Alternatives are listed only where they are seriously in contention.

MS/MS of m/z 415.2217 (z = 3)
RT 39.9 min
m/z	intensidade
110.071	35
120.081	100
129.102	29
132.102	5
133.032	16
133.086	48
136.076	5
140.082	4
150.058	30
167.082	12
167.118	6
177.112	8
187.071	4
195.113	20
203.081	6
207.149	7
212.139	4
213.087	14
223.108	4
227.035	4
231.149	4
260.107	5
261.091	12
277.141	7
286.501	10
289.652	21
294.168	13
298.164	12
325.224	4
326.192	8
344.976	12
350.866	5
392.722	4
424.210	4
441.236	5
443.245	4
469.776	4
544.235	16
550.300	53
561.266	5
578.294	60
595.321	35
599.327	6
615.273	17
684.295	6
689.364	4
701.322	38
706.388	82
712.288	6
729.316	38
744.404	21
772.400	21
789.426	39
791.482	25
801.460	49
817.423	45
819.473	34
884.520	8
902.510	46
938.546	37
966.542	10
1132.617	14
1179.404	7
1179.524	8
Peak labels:
- 150.058: y1
- 294.168: b2
- 441.236: b3
- 578.294: b4
- 289.652: b4++
- 706.388: b5
- 819.473: b6
- 966.542: b7
- 260.107: y2-H2O
- 261.091: y2-NH3
- 277.141: b2-NH3
- 424.210: b3-NH3
- 561.266: b4-NH3
- 689.364: b5-NH3
- 801.460: b6-H2O
- 550.300: a4
- 791.482: a6
- 938.546: a7
- 110.071: imm. H
- 120.081: imm. F
Ranking:
1. HRFHKIFQM - 99%
Monoisotopic mass: 1242.6444 Da
Precursor mass error: -0.9 ppm
Bond coverage: 7 of 8
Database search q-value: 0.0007
Measured neutral mass: 1242.643 Da

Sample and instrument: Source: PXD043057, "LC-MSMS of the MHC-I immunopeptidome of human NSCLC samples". The sample derives from Homo sapiens. Experimental condition: material: lung tumor tissue; clinical group: non-small cell lung carcinoma; extract: MHC class I immunoprecipitation (W6/32), eluted peptides. Measurement was carried out with no protease digestion. Spectrometer: orbitrap.